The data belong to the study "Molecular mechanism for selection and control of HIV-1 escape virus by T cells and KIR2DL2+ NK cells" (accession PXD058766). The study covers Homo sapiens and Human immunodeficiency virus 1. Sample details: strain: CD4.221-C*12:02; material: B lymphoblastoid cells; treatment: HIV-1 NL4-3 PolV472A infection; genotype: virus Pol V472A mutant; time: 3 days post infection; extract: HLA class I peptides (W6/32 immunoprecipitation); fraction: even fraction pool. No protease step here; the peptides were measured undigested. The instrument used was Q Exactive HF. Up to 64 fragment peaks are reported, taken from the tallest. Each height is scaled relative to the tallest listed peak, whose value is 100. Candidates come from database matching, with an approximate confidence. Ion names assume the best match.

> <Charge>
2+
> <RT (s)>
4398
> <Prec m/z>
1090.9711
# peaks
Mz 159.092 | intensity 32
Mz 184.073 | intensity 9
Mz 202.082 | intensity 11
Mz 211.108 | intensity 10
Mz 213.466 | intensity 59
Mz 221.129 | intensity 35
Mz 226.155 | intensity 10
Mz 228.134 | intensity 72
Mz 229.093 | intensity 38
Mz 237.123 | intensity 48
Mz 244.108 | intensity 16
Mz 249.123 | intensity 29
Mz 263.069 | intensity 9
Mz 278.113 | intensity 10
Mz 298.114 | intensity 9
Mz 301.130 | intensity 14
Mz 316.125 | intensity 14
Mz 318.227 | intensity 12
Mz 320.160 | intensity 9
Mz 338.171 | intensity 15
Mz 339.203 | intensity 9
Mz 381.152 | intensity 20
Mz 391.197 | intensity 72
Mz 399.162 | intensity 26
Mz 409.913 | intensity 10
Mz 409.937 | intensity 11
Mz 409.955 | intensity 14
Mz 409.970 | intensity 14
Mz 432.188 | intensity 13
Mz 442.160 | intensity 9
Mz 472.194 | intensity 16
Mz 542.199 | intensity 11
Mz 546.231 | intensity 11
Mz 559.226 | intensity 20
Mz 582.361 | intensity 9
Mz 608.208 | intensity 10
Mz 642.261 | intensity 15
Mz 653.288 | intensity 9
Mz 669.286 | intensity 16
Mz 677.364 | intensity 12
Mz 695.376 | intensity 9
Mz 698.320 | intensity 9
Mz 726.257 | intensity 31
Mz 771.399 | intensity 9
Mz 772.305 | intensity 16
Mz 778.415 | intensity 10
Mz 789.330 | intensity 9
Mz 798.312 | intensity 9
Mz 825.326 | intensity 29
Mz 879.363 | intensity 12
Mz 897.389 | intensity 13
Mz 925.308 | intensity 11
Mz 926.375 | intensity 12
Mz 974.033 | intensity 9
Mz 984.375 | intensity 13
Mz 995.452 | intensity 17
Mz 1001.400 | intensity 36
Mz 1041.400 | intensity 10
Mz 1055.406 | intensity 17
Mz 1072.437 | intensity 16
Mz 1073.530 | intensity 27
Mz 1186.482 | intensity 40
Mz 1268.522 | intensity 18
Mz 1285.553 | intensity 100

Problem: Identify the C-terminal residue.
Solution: It is alanine (A).

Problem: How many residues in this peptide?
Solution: 19 residues long.

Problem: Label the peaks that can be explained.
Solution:
237.12	y(2) +FA
338.17	y(3) +T
653.29	y(6) +NNS
995.45	y(9) +VGW
228.13	b(2) +IN
391.20	b(3) +Y
669.29	b(5) +YD
1001.40	b(8) +M[Oxidation]NA
1072.44	b(9) +A
1186.48	b(10) +N
1285.55	b(11) +V
320.16	y(3)-H2O
879.36	y(8)-NH3
211.11	b(2)-NH3
798.31	b(6)-H2O
984.38	b(8)-NH3
1055.41	b(9)-NH3
1268.52	b(11)-NH3
184.07	internal NS-H2O
202.08	internal NS
221.13	internal TF-CO
229.09	internal NN
244.11	internal GW
249.12	internal TF
263.07	internal DM[Oxidation]
278.11	internal NY
298.11	internal NNS-H2O
301.13	internal WN
316.13	internal NNS
442.16	internal YYD
472.19	internal GWNN
159.09	W immonium

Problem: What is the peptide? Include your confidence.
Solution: INYYDM[Oxidation]NAANVGWNNSTFA (confident, 99%)